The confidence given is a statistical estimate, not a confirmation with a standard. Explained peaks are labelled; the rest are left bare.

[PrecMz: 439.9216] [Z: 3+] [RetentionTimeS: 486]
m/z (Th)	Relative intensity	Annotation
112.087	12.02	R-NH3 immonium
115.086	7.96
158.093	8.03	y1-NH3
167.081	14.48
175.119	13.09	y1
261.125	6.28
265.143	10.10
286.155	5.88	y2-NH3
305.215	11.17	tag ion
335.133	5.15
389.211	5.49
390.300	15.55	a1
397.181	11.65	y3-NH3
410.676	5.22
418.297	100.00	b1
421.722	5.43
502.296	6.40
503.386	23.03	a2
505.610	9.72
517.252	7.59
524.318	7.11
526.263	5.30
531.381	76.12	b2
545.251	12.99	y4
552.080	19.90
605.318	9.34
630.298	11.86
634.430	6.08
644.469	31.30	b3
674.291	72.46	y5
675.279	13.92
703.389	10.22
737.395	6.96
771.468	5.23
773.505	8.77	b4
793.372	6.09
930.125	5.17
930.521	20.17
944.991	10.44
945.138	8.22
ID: (tmtpro)-LLIEME(-h2o)QR
Match probability: 90%
Runners-up: n/a
Modified residues: a TMTpro tag on the N-terminus and dehydration on E6
Formula: C52[13C]7H101N13[15N]2O16S
Theoretical neutral mass: 1316.7447 Da
Precursor mass error: -1.3 ppm
Explained intensity: 64%
Taxon: Homo sapiens
Observed mass: 1316.743 Da
Residues whose order the peaks leave open: M5-Q7

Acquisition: The sample was taken from Homo sapiens. Recorded for this sample: run type: fraction series; material: spinal cord tissue; extract: high-pH reversed-phase peptide fraction; fraction: 86. Proteolysis was carried out with trypsin. Instrument: Orbitrap Astral; fragmentation: HCD.